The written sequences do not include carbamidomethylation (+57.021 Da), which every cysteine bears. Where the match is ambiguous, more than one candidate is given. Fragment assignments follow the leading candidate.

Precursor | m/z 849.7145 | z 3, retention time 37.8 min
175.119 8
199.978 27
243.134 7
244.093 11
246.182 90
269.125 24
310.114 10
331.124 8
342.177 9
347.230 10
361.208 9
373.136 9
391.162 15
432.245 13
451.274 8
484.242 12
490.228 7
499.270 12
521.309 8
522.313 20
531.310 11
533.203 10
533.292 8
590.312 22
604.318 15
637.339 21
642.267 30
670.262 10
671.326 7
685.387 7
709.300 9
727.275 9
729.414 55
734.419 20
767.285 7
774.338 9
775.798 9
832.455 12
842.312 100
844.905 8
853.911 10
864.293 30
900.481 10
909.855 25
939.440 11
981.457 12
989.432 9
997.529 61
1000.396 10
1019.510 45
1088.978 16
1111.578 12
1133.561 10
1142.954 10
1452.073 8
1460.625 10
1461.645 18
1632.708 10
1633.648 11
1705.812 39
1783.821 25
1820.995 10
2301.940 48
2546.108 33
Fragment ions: y2 246.182 | y3 361.208 | y4 432.245 | y5 531.310 | y7 729.414 | y9 900.481 | y10 997.529 | y10++ 499.270 | y11 1111.578 | y18++ 939.440 | b5 533.203 | b6 670.262 | b7 727.275 | b8 864.293 | b14++ 775.798 | b17++ 909.855 | b22 2301.940 | b14-NH3++ 767.285 | b19-NH3++ 1000.396 | b22-NH3++ 1142.954 | a6 642.267 | int(NPG) 269.125 | int(SEN) 331.124 | int(PTVAD) 484.242
Peptide: MSENAHGDPCTLTNPGNPTVADVK and a sodium ion in place of a proton (+21.982 Da), position not fixed by the fragments
Confidence in the match: 90%
Close rivals: none found

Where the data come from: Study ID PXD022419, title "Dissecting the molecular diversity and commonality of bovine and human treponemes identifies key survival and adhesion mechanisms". The protease used was trypsin. Mass spectrometer used: Q Exactive.